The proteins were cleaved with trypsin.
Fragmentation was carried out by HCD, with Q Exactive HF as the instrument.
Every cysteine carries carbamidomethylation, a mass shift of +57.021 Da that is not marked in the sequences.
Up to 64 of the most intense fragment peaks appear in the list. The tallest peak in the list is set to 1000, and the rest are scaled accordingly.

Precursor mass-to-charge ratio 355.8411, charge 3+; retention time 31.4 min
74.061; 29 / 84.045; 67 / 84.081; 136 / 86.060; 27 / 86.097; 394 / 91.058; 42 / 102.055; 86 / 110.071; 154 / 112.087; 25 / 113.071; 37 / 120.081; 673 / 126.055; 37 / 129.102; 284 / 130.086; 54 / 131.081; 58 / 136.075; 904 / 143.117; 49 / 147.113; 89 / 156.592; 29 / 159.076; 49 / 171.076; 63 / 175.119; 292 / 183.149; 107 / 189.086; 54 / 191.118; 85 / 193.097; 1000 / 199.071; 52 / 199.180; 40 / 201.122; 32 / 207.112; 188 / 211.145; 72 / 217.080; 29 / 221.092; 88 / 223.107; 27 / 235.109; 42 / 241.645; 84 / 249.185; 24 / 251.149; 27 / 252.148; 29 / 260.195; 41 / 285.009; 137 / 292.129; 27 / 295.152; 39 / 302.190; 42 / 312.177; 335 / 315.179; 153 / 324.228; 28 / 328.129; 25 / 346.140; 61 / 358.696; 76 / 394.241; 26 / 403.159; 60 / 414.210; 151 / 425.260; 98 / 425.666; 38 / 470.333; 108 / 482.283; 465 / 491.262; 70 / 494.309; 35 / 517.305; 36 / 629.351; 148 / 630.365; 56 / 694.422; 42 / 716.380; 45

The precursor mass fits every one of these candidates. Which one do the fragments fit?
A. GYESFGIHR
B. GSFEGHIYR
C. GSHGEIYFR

The answer is GYESFGIHR, option A. Tally of matched b and y ions: 11 for A, 2 for B and 1 for C.

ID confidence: confident, 99%
Marked peaks: [(84.045, "Imm-E-H2O"), (86.097, "Imm-L/I"), (102.055, "Imm-E"), (110.071, "Imm-H"), (112.087, "Imm-R-NH3"), (120.081, "Imm-F"), (136.075, "Imm-Y"), (156.592, "y2^2"), (175.119, "y1"), (189.086, "int ES-CO"), (193.097, "a2"), (199.071, "int ES-H2O"), (207.112, "int SF-CO"), (217.080, "int ES"), (221.092, "b2"), (235.109, "int SF"), (241.645, "y4^2"), (251.149, "int IH"), (292.129, "int SFG"), (295.152, "y2-NH3"), (312.177, "y2"), (315.179, "y5^2"), (358.696, "y6^2"), (414.210, "y7-H2O^2"), (425.260, "y3"), (482.283, "y4"), (629.351, "y5"), (716.380, "y6")]